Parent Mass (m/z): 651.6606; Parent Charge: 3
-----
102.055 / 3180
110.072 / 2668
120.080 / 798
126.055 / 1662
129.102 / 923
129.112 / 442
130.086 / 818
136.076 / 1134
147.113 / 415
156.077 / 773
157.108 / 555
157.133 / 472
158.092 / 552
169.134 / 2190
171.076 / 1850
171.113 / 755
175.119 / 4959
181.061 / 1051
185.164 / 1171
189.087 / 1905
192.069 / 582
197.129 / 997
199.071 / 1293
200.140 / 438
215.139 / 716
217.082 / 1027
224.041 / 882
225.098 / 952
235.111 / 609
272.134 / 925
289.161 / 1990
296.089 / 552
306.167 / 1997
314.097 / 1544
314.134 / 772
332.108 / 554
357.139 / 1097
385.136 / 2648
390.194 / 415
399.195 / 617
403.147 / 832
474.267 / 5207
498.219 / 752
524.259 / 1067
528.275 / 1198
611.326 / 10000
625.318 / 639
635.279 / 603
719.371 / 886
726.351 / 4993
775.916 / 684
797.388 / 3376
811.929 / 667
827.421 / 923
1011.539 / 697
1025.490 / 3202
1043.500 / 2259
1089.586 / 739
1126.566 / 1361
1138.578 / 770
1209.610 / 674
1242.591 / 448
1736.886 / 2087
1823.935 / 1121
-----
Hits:
* ESDAILREEIAN[+0.9840]HGLER [99%]
Theoretical neutral mass: 1951.9599 Da; Precursor error: +0.0 ppm; Bond coverage: 11 of 16; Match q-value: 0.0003; Organism: Bacillus subtilis
Annotation: [(175.12, "y1"), (474.27, "y4"), (611.33, "y5"), (306.17, "y5^2+"), (726.35, "y6"), (797.39, "y7"), (399.20, "y7^2+"), (719.37, "y12^2+"), (775.92, "y13^2+"), (1736.89, "y15"), (1823.94, "y16"), (217.08, "b2"), (332.11, "b3"), (403.15, "b4"), (1043.50, "b9"), (157.11, "y1-H2O"), (158.09, "y1-NH3"), (390.19, "y7-H2O^2+"), (199.07, "b2-H2O"), (314.10, "b3-H2O"), (385.14, "b4-H2O"), (498.22, "b5-H2O"), (1025.49, "b9-H2O"), (1138.58, "b10-H2O"), (1209.61, "b11-H2O"), (102.06, "a1"), (189.09, "a2"), (171.11, "int(GL)"), (528.28, "int(LREE)"), (110.07, "H immonium"), (129.11, "R immonium")]

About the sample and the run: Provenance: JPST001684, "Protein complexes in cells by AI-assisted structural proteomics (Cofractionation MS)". Species sampled: Bacillus subtilis subsp. subtilis str. 168. The sample: strain: 168. Proteins were subjected to digestion with trypsin. Acquisition was done on Q Exactive.